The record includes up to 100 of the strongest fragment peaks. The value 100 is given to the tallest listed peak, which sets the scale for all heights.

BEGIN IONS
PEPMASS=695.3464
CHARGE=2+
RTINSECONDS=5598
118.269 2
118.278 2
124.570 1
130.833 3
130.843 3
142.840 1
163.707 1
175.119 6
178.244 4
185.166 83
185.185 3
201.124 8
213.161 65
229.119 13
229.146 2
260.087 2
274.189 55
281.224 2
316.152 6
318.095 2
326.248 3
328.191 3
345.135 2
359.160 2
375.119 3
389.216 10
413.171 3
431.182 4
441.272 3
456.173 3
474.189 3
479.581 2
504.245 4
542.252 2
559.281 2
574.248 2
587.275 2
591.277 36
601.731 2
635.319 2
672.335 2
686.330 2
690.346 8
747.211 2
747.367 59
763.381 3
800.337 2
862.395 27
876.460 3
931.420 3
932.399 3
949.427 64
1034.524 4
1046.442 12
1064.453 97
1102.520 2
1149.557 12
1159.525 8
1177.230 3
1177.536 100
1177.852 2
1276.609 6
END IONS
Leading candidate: LVIDSDGVSDDVR
Match probability: 99%
Close rivals: nothing close
PTMs: none
Elemental formula: C57H96N16O24
Theoretical neutral mass: 1388.6783 Da
Bonds covered: 12 of 12
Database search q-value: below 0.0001
Order not shown by the fragments: none
Fragment assignments:
m/z 175.119: y1
m/z 185.166: a2
m/z 201.124: ID-CO internal
m/z 213.161: b2
m/z 229.119: ID internal
m/z 260.087: SDG internal
m/z 274.189: y2
m/z 316.152: IDS internal
m/z 318.095: DSD internal
m/z 326.248: b3
m/z 328.191: VID internal
m/z 359.160: SDGV internal
m/z 375.119: DSDG internal
m/z 389.216: y3
m/z 431.182: IDSD internal
m/z 441.272: b4
m/z 504.245: y4
m/z 574.248: y5-NH3
m/z 591.277: y5
m/z 672.335: y6-H2O
m/z 690.346: y6
m/z 747.367: y7
m/z 862.395: y8
m/z 931.420: y9-H2O
m/z 932.399: y9-NH3
m/z 949.427: y9
m/z 1046.442: y10-H2O
m/z 1064.453: y10
m/z 1159.525: y11-H2O
m/z 1177.536: y11
m/z 1276.609: y12

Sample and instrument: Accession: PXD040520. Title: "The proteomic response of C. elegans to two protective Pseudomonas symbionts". Derived from Caenorhabditis elegans. The enzyme used for digestion was trypsin. Spectra from Orbitrap Fusion Lumos, fragmentation method HCD.